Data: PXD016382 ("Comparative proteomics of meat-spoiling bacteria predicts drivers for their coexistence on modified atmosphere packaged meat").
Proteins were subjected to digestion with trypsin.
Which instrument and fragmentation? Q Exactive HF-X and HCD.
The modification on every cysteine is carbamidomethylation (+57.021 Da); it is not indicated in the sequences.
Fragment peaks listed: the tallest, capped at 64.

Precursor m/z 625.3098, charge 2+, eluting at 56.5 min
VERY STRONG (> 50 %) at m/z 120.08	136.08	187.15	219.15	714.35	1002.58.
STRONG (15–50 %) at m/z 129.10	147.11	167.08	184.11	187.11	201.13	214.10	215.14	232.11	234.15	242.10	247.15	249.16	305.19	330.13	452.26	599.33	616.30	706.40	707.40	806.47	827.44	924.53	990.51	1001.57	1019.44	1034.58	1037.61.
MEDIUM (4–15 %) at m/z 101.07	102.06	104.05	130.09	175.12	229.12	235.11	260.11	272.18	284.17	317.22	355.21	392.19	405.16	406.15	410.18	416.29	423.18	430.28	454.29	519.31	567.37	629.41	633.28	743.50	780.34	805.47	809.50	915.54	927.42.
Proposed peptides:
  QMYIDFFASK [very strong]
Mods: none | Formula: C59H84N12O16S | Calculated mass: 1248.5849 Da | From protein: Alanine--tRNA ligase (alaS, A0AAW9K365) | Residues: 11-20
Explained peaks:
imm F: 120.08
imm Y: 136.08
y6: 714.35
parent-18^2+: 616.30
y8: 990.51
y2: 234.15
y7: 827.44
y5: 599.33
y1: 147.11
y3: 305.19
y1-18: 129.10
b2-18: 242.10
a2: 232.11
y4: 452.26
int(ID-28): 201.13
imm M: 104.05
b5-18: 633.28
int(ID): 229.12
y1-17: 130.09
b3-17: 406.15
b6-18: 780.34
a1: 101.07
int(YID): 392.19
int(DFF): 410.18
b7-18: 927.42
b3: 423.18
b3-18: 405.16
Probably mixed in: VFSGDIAAAVGLK (2+), giving b2 247.15, y3 317.22, y4 416.29, y7 629.41, y11 1001.57